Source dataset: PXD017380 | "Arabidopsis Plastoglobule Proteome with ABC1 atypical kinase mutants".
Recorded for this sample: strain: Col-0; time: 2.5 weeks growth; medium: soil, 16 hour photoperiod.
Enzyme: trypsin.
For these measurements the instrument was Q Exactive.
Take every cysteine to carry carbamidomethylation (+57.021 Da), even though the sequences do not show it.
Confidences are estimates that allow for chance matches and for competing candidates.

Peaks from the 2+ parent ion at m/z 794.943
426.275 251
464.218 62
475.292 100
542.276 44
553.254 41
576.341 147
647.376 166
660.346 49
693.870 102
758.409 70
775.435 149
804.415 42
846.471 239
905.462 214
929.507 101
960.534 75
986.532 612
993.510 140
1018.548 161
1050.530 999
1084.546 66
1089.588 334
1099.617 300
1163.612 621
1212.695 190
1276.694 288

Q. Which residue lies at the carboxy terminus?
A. Lysine, i.e. K.

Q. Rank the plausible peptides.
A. ALQLLGM[+15.9949]AQATGLSAK, 0.99

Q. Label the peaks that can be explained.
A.
426.275 → b4
475.292 → y5
576.341 → y6
647.376 → y7
693.870 → y14-H2O²⁺
758.409 → y8-NH3
775.435 → y8
846.471 → y9
929.507 → y10-CH4SO
986.532 → y11-CH4SO
993.510 → y10
1050.530 → y11
1099.617 → y12-CH4SO
1163.612 → y12
1212.695 → y13-CH4SO
1276.694 → y13

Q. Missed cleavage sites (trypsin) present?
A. None.

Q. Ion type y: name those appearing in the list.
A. y5, y6, y7, y8, y9, y10, y11, y12 and y13.

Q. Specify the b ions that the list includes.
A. b4.

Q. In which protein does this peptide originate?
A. Pentatricopeptide repeat-containing protein At5g42310, chloroplastic (CRP1, Q8L844), residues 288 to 303; number of other genes with the same peptide: 3.